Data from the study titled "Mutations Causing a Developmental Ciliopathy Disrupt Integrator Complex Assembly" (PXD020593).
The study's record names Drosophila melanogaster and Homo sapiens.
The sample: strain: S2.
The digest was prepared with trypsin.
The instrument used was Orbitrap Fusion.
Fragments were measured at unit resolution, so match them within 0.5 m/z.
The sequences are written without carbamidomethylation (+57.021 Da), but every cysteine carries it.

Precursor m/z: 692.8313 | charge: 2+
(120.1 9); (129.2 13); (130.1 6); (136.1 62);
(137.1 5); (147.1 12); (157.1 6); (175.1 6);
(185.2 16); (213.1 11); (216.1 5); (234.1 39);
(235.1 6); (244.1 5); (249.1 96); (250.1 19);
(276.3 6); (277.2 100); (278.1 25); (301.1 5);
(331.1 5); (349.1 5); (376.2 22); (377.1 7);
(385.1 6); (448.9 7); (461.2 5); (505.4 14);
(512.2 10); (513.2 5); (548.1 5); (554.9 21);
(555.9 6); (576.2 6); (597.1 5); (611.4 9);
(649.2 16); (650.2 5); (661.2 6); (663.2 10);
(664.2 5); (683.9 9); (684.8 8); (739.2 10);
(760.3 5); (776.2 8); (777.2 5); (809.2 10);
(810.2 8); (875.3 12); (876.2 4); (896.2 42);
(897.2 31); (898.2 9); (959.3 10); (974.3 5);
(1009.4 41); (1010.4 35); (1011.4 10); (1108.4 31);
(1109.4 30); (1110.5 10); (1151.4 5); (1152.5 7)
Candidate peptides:
  YLVLSCHYDSK - 0.99
Mods: only the fixed ones; Molecular formula: C62H93N15O19S; Monoisotopic mass: 1383.6493 Da; Precursor error: -0.9 ppm; Bonds covered: 10 of 10; Order not fixed by the main ion series: none
Ion assignments: b2 277.2, a2 249.1, y7 896.2, y8 1009.4, y2 234.1, y9 1108.4, y7 isotope 897.2, b3 376.2, y9^2 554.9, y5 649.2, y8^2 505.4, y1 147.1, y6 809.2, y4 512.2, p-H2O^2 683.9, y10^2 611.4, b3 isotope 377.1, y5 isotope 650.2, y2-H2O 216.1, y3 349.1, b9 1151.4, y3-H2O 331.1, y4 isotope 513.2